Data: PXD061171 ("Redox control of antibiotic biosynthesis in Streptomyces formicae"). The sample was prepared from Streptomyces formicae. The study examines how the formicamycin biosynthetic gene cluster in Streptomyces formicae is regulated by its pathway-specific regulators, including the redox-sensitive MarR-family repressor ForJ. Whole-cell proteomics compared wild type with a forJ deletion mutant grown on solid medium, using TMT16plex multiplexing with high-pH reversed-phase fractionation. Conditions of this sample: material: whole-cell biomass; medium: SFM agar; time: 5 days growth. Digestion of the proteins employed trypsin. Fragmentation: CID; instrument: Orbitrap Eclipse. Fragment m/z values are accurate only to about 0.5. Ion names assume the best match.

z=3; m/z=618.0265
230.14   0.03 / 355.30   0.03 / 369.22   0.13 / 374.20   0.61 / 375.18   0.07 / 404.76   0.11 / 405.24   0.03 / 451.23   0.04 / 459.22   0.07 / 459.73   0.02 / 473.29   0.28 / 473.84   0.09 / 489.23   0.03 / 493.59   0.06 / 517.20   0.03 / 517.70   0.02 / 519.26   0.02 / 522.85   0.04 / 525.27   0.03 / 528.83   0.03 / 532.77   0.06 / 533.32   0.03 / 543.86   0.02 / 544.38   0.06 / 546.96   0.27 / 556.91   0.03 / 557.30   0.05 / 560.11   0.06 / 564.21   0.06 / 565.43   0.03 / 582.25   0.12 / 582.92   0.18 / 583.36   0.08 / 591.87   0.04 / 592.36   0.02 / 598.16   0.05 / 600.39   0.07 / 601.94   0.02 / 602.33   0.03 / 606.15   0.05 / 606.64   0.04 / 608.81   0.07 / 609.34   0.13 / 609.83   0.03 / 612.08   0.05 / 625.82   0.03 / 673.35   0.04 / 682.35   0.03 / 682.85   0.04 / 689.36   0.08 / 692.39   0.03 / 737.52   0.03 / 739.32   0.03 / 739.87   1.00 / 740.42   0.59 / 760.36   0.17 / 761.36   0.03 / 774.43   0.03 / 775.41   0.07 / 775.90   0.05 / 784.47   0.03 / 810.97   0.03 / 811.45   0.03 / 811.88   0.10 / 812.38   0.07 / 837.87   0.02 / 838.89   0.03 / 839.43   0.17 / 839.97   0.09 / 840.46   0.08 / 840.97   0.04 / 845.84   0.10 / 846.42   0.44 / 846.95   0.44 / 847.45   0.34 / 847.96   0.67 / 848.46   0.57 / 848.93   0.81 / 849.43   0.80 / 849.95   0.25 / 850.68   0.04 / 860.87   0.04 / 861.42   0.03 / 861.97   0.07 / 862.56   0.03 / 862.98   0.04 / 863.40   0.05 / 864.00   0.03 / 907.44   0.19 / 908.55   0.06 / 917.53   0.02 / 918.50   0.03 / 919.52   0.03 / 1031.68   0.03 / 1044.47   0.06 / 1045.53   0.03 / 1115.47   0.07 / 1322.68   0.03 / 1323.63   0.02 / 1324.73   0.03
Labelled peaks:
739.87	b8^2
374.20	y3
473.29	b3^2
546.96	b4^2
907.44	y8
760.36	y7
839.43	b10^2
369.22	b1^2
582.25	b5^2
404.76	b2^2
689.36	y6
1115.47	y10
375.18	y3 13C
908.55	y8 13C
1044.47	y9
522.85	y9^2
761.36	y7 13C
737.52	b1
1045.53	y9 13C
489.23	y4
602.33	y5
Matches:
* (+304.21)-K(+304.21)AHFASLDAQR [0.99]
PTMs: a TMTpro tag on the N-terminus and a TMTpro tag on K1 | Formula: C70[13C]14H136N20[15N]4O22 | Calculated monoisotopic mass: 1851.0612 Da | Explained intensity: 31% | Bond coverage: 9 of 10 | Observed mass: 1851.058 Da